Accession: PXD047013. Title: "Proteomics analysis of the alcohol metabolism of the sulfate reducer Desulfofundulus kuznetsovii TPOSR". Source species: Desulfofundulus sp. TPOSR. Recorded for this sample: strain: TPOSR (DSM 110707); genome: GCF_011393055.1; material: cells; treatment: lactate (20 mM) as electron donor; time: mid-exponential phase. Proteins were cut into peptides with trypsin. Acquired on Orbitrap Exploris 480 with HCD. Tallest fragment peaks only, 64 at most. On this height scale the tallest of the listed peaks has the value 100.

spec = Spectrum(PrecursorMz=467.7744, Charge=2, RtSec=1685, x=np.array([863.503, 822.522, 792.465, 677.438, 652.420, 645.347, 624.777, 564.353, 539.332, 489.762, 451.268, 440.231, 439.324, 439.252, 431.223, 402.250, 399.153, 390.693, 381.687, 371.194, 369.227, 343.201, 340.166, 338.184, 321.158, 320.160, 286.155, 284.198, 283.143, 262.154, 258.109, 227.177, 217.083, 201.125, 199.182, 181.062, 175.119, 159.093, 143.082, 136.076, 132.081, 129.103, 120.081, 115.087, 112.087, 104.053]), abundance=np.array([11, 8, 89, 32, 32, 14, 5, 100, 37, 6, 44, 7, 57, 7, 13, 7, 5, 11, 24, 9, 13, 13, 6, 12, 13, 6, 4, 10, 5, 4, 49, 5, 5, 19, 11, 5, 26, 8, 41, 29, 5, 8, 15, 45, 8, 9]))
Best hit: AADILLYR (confident, 99%)
Intensity explained: 60% | Backbone bonds with an ion: 7 of 7 | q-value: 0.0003 | Termini: one end was not made by the enzyme
Identified fragments: 175.12 -> y1, 338.18 -> y2, 451.27 -> y3, 564.35 -> y4, 677.44 -> y5, 792.47 -> y6, 863.50 -> y7, 143.08 -> b2, 258.11 -> b3, 371.19 -> b4, 321.16 -> y2-NH3, 115.09 -> a2, 343.20 -> a4, 199.18 -> internal IL-CO, 227.18 -> internal IL, 112.09 -> Imm-R-NH3, 136.08 -> Imm-Y